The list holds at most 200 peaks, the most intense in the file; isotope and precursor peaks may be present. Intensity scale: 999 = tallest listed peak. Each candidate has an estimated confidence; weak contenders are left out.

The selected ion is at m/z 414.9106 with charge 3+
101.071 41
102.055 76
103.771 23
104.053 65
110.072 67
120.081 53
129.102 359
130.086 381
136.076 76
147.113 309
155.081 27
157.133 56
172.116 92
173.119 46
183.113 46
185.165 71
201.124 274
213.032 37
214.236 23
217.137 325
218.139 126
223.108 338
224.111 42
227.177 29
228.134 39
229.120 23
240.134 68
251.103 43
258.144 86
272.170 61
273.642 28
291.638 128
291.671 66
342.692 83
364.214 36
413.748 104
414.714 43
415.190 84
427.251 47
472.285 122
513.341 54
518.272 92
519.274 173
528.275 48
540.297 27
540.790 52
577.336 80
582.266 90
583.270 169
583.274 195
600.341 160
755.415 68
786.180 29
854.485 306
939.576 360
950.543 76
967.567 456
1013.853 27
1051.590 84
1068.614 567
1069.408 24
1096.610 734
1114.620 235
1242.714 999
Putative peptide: REELRAVLEK, probability 0.98
Modified residues: none; Molecular formula: C53H95N17O17; Monoisotopic mass: 1241.7092 Da; Bond coverage: 6 of 9; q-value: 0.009; Organism: Danio rerio; Neutral mass: 1241.710 Da; Residues the ladder does not order: R1-L4
Marked peaks: 147.113 [y1] | 528.275 [b4] | 342.692 [b5 2+] | 755.415 [b6] | 854.485 [b7] | 967.567 [b8] | 1096.610 [b9] | 129.102 [y1-H2O] | 130.086 [y1-NH3] | 258.144 [y2-H2O] | 1068.614 [y9-H2O] | 950.543 [b8-NH3] | 540.297 [b9-NH3 2+] | 939.576 [a8] | 1242.714 [parent] | 102.055 [imm(E)]

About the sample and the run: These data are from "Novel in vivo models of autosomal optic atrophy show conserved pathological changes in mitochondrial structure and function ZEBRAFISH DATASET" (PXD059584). Material from Danio rerio was analysed. Sample details: material: larval heads. Proteins were subjected to digestion with trypsin. Instrument = Q Exactive. Where isotope peaks gave a fragment's charge, it was converted to its singly charged m/z.